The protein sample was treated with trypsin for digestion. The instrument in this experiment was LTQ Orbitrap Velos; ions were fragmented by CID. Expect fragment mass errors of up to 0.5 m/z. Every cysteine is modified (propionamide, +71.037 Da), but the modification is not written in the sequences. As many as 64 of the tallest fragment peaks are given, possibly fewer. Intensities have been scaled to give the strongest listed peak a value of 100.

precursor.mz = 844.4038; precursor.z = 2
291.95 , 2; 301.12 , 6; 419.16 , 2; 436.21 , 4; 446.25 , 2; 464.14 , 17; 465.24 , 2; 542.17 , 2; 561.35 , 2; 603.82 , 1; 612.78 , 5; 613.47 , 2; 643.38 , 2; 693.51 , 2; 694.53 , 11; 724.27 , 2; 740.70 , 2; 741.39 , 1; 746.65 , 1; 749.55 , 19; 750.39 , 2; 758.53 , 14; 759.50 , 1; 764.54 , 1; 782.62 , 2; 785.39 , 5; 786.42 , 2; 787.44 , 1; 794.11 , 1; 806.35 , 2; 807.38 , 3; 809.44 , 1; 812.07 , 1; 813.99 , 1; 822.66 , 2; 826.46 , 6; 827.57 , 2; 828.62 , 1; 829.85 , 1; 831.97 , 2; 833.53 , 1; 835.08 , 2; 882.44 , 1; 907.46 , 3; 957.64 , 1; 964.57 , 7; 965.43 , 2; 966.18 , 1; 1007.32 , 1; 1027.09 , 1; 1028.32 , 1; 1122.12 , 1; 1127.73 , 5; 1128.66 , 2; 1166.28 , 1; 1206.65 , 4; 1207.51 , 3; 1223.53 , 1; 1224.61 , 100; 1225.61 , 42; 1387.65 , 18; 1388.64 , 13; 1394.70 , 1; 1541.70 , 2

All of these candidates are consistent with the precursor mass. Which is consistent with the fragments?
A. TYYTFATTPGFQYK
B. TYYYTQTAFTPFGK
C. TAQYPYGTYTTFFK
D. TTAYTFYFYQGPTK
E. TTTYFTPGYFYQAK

Which one? C, TAQYPYGTYTTFFK.

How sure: 99%
Fragment assignments:
301.12	b3
436.21	a4
446.25	b4-H2O
464.14	b4
465.24	b4 isotope
612.78	y10^2
643.38	y5
694.53	y11^2
724.27	b6
749.55	y12-H2O^2
758.53	y12^2
806.35	y6
882.44	b8
907.46	y7
964.57	y8
965.43	y8 isotope
1206.65	y10-H2O
1224.61	y10
1225.61	y10 isotope
1387.65	y11
1388.64	y11 isotope
1541.70	b13